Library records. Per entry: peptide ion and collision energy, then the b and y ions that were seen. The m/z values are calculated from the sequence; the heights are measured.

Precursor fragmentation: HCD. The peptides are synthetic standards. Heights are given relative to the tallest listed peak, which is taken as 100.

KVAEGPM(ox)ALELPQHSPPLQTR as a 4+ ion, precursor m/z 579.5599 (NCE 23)
175.119 (I=0.5) = y1
228.171 (I=2.0) = b2
276.167 (I=0.7) = y2
291.666 (I=15.1) = b6++
299.208 (I=3.8) = b3
307.685 (I=0.5) = y5++
365.184 (I=31.0) = b7++
387.544 (I=4.8) = y10+++
399.727 (I=1.0) = y7++
400.702 (I=31.4) = b8++
404.225 (I=2.0) = y3
425.239 (I=4.0) = y11+++
428.250 (I=8.6) = b4
457.244 (I=10.1) = b9++
468.253 (I=6.4) = y12+++
468.257 (I=6.4) = y8++
485.272 (I=18.8) = b5
505.947 (I=7.1) = y13+++
517.309 (I=0.8) = y4
521.766 (I=12.2) = b10++
529.626 (I=0.8) = y14+++
532.286 (I=1.4) = y9++
535.608 (I=0.8) = b15+++
578.308 (I=6.7) = b11++
580.812 (I=82.1) = y10++
582.325 (I=2.8) = b6
600.310 (I=0.4) = b17+++
610.989 (I=8.3) = y16+++
614.362 (I=5.7) = y5
629.996 (I=8.0) = y17+++
637.354 (I=42.0) = y11++
673.011 (I=1.6) = y18+++
696.690 (I=3.4) = y19+++
701.875 (I=100.0) = y12++
711.415 (I=16.0) = y6
729.360 (I=13.4) = b7
729.712 (I=1.2) = y20+++
758.418 (I=38.9) = y13++
793.936 (I=57.2) = y14++
798.447 (I=6.8) = y7
800.397 (I=34.5) = b8
802.909 (I=3.0) = b15++
867.454 (I=4.7) = y15++
913.481 (I=4.4) = b9
935.506 (I=2.9) = y8
944.491 (I=0.5) = y17++
1042.524 (I=8.1) = b10
1044.531 (I=1.2) = y19++
1063.564 (I=0.5) = y9
1155.608 (I=1.4) = b11
1160.617 (I=1.1) = y10

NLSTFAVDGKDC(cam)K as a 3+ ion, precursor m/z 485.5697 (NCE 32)
147.113 (I=30.3) = y1
228.134 (I=38.5) = b2
304.147 (I=26.3) = y5++
307.143 (I=81.5) = y2
315.166 (I=5.0) = b3
361.661 (I=9.0) = y6++
411.195 (I=16.7) = y7++
422.170 (I=25.4) = y3
446.713 (I=32.6) = y8++
520.247 (I=48.7) = y9++
550.265 (I=8.4) = y4
570.771 (I=12.7) = y10++
607.287 (I=53.3) = y5
614.287 (I=36.1) = y11++
670.829 (I=1.9) = y12++
722.314 (I=100.0) = y6
821.382 (I=70.3) = y7
848.415 (I=10.3) = b8
892.419 (I=63.6) = y8
1039.488 (I=28.2) = y9

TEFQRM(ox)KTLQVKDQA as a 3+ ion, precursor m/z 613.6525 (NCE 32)
218.114 (I=11.8) = y2
231.098 (I=100.0) = b2
333.140 (I=8.1) = y3
378.166 (I=8.1) = b3
461.235 (I=37.6) = y4
469.232 (I=10.2) = b7++
506.225 (I=1.8) = b4
515.798 (I=2.2) = y9++
519.755 (I=37.5) = b8++
560.304 (I=38.1) = y5
576.298 (I=13.1) = b9++
640.327 (I=15.6) = b10++
662.326 (I=9.2) = b5
667.366 (I=13.8) = y11++
688.362 (I=26.2) = y6
689.861 (I=30.9) = b11++
731.396 (I=10.1) = y12++
753.909 (I=14.3) = b12++
801.446 (I=22.2) = y7
804.930 (I=49.8) = y13++
809.361 (I=6.2) = b6
811.422 (I=24.2) = b13++
869.451 (I=4.9) = y14++
875.451 (I=4.4) = b14++
902.494 (I=15.8) = y8
937.456 (I=12.5) = b7
1038.504 (I=4.1) = b8

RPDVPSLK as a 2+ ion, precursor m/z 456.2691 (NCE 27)
147.113 (I=97.5) = y1
254.161 (I=15.0) = b2
260.197 (I=26.7) = y2
283.158 (I=7.1) = b5++
326.674 (I=6.4) = b6++
347.229 (I=6.2) = y3
369.188 (I=64.5) = b3
378.219 (I=3.4) = y7++
383.216 (I=0.7) = b7++
444.282 (I=30.0) = y4
468.257 (I=48.4) = b4
543.350 (I=38.9) = y5
565.309 (I=3.1) = b5
652.341 (I=90.6) = b6
658.377 (I=6.8) = y6
755.430 (I=14.4) = y7
765.425 (I=100.0) = b7

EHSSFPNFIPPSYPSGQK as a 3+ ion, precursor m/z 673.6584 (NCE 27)
147.113 (I=1.0) = y1
267.109 (I=0.9) = b2
343.151 (I=1.1) = b6++
400.172 (I=6.9) = b7++
432.217 (I=7.2) = y8++
473.706 (I=13.8) = b8++
480.743 (I=97.7) = y9++
516.278 (I=6.2) = y5
588.241 (I=8.7) = b5
679.341 (I=1.2) = y6
766.373 (I=4.5) = y7
799.337 (I=23.9) = b7
863.426 (I=12.2) = y8
946.405 (I=44.6) = b8
960.479 (I=100.0) = y9
1059.489 (I=19.2) = b9
1073.563 (I=1.2) = y10

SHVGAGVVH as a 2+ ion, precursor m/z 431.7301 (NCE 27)
156.077 (I=100.0) = y1
225.098 (I=25.5) = b2
255.145 (I=5.9) = y2
324.167 (I=9.9) = b3
388.214 (I=6.7) = y8++
411.235 (I=4.9) = y4
452.225 (I=2.5) = b5
539.294 (I=10.0) = y6
608.315 (I=5.8) = b7
638.362 (I=14.5) = y7
707.383 (I=2.7) = b8

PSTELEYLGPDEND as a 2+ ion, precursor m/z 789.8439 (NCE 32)
185.092 (I=11.1) = b2
248.088 (I=21.1) = y2
415.182 (I=60.1) = b4
528.266 (I=46.5) = b5
589.210 (I=45.3) = y5
646.231 (I=100.0) = y6
657.309 (I=59.2) = b6
759.316 (I=34.6) = y7
820.372 (I=55.6) = b7
922.379 (I=13.1) = y8
933.456 (I=11.4) = b8

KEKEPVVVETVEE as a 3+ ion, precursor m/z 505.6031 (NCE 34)
148.060 (I=100.0) = y1
258.145 (I=1.0) = b2
277.103 (I=7.6) = y2
356.205 (I=2.0) = b6++
386.240 (I=0.9) = b3
405.740 (I=7.3) = b7++
455.274 (I=6.8) = b8++
515.282 (I=5.8) = b4
519.795 (I=7.7) = b9++
570.319 (I=8.7) = b10++
612.335 (I=2.0) = b5
684.374 (I=1.8) = b12++
711.404 (I=4.4) = b6
810.472 (I=11.2) = b7
909.540 (I=5.6) = b8
1038.583 (I=1.5) = b9
1139.631 (I=2.8) = b10

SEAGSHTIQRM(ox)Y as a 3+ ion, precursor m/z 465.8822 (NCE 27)
182.081 (I=44.2) = y1
217.082 (I=43.6) = b2
243.112 (I=2.5) = y3++
288.119 (I=2.3) = b3
345.140 (I=2.3) = b4
482.737 (I=8.2) = y7++
485.218 (I=4.1) = y3
526.253 (I=6.4) = y8++
534.265 (I=3.5) = b10++
554.764 (I=20.9) = y9++
590.282 (I=100.0) = y10++
613.276 (I=6.9) = y4
654.804 (I=10.3) = y11++
726.360 (I=8.8) = y5
827.408 (I=12.7) = y6

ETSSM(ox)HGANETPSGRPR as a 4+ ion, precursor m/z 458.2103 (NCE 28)
231.098 (I=5.7) = b2
335.193 (I=27.4) = y6++
385.717 (I=25.7) = y7++
426.881 (I=21.9) = y12+++
450.238 (I=11.1) = y8++
475.893 (I=21.6) = y13+++
504.904 (I=47.0) = y14+++
507.260 (I=23.1) = y9++
533.915 (I=100.0) = y15+++
542.778 (I=4.4) = y10++
567.597 (I=11.9) = y16+++
571.289 (I=20.0) = y11++
639.819 (I=18.2) = y12++